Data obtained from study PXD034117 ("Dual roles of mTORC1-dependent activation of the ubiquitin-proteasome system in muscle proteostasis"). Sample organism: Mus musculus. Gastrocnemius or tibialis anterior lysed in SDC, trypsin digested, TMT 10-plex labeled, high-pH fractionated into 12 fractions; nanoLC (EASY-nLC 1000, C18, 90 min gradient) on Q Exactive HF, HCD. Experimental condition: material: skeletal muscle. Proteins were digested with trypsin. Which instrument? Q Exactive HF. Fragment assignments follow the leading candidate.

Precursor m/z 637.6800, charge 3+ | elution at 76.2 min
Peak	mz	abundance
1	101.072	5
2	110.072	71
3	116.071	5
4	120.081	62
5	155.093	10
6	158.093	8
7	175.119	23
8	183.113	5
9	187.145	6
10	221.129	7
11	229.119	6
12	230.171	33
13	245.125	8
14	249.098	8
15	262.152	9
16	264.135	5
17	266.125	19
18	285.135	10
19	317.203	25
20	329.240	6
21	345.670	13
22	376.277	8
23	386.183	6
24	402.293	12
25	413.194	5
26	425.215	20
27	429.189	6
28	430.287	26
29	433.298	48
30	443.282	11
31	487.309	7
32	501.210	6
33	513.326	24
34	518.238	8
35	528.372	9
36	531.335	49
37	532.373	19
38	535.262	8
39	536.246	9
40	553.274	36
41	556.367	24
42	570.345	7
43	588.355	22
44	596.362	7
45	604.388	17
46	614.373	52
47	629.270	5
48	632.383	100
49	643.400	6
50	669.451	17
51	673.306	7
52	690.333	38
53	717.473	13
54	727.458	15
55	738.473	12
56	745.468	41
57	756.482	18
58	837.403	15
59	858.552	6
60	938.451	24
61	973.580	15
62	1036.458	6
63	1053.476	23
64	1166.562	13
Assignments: 175.119 -> y1 +R | 262.152 -> y2 +S | 425.215 -> y3 +Y | 553.274 -> y4 +Q | 690.333 -> y5 +H | 345.670 -> y5++ | 837.403 -> y6 +F | 938.451 -> y7 +T | 1053.476 -> y8 +D | 1166.562 -> y9 +I | 317.203 -> b1 +(+229.16)-S | 430.287 -> b2 +I | 531.335 -> b3 +T | 632.383 -> b4 +T | 745.468 -> b5 +I | 858.552 -> b6 +I | 973.580 -> b7 +D | 158.093 -> y1-NH3 | 245.125 -> y2-NH3 | 535.262 -> y4-H2O | 536.246 -> y4-NH3 | 673.306 -> y5-NH3 | 1036.458 -> y8-NH3 | 518.238 -> y8-H2O++ | 513.326 -> b3-H2O | 614.373 -> b4-H2O | 727.458 -> b5-H2O | 402.293 -> a2 | 604.388 -> a4 | 717.473 -> a5 | 229.119 -> int ID | 266.125 -> int HQ | 285.135 -> int FH | 386.183 -> int TFH | 413.194 -> int FHQ | 429.189 -> int HQY | 501.210 -> int DTFH | 101.072 -> immonium Q | 110.072 -> immonium H | 120.081 -> immonium F | 230.171 -> whole tag
Possible peptides:
* (+229.16)-SITTIIDTFHQYSR | near certain
Modifications: a TMT 6/10/11-plex tag on the N-terminus
Formula: C83[13C]4H136N21[15N]O26
Monoisotopic mass: 1910.0101 Da
Mass error: +4.2 ppm
Intensity explained: 77%
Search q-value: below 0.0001
From protein: Protein S100-A9 (S100a9, P31725)
Taxon: Mus musculus
Observed mass: 1910.018 Da
Order not shown by the fragments: none